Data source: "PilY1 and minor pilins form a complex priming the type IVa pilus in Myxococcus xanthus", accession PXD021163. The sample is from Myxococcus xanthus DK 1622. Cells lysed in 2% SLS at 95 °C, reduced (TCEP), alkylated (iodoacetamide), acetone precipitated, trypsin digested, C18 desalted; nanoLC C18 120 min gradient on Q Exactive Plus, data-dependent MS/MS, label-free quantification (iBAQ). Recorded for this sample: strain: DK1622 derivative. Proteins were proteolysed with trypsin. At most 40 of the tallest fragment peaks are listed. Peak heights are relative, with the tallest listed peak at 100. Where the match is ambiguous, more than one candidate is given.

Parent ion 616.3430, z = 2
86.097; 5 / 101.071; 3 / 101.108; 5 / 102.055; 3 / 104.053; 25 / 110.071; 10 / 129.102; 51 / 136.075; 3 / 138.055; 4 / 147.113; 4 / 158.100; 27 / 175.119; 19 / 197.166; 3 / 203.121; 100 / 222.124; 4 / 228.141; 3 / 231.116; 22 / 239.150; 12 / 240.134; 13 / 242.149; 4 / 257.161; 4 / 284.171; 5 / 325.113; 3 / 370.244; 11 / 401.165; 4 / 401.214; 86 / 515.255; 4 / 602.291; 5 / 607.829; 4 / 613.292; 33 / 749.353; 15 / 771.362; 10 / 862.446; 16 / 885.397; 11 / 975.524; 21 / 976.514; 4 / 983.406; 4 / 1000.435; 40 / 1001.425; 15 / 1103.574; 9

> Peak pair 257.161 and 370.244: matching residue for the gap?
gap=113.083; residue=leucine or isoleucine (L/I); residue mass=113.084

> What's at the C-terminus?
Lysine, written K.

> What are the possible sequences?
  KQILFSSGSHK, 99%

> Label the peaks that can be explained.
86.097 → imm. L/I
101.071 → imm. Q
101.108 → a_1
110.071 → imm. H
129.102 → y_1-H2O
147.113 → y_1
239.150 → b_2-H2O
240.134 → b_2-NH3
257.161 → b_2
284.171 → y_2
370.244 → b_3
515.255 → y_5
602.291 → y_6
607.829 → precursor-NH3(2+)
749.353 → y_7
862.446 → y_8
975.524 → y_9
1103.574 → y_10
Likely co-fragmented peptide: MVDNGTPDPER/2 at m/z 615.77, with y_1 175.119, b_2 231.116, y_3 401.214, y_5 613.292, y_7 771.362, y_9 1000.435